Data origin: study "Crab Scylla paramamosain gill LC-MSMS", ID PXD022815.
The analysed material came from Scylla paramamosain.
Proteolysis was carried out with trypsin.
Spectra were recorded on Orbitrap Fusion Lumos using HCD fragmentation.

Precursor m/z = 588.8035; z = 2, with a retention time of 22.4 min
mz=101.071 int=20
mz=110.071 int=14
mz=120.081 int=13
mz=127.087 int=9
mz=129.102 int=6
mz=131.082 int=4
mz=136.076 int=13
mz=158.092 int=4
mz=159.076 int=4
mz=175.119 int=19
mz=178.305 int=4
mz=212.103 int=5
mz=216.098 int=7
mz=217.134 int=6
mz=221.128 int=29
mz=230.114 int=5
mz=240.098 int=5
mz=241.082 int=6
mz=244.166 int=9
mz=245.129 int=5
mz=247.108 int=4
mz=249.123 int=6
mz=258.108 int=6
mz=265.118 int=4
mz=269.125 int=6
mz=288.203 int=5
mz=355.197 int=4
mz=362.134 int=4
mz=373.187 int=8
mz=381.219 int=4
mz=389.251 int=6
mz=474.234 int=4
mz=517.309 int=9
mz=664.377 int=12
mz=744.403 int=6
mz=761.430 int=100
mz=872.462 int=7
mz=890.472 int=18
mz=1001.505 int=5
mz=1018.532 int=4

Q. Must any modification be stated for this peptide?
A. None to report.

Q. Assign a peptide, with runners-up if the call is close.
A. ASQEPFQTLR, probability 99%

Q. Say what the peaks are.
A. y1 (175.119); y2 (288.203); y3 (389.251); y4 (517.309); y5 (664.377); y6 (761.430); y6++ (381.219); y7 (890.472); y8 (1018.532); b2 (159.076); y1-NH3 (158.092); y6-NH3 (744.403); y7-H2O (872.462); y8-NH3 (1001.505); b3-H2O (269.125); a2 (131.082); internal-QT-H2O (212.103); internal-SQ (216.098); internal-PF-CO (217.134); internal-QT (230.114); internal-QE-H2O (240.098); internal-PF (245.129); internal-QE (258.108); internal-PFQ (373.187); internal-PFQT (474.234); imm Q (101.071); imm F (120.081)

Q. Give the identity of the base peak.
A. m/z 761.430 = y6; the last 6 residues (PFQTLR), charge 1+.

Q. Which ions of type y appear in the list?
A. y1, y2, y3, y4, y5, y6, y7 and y8.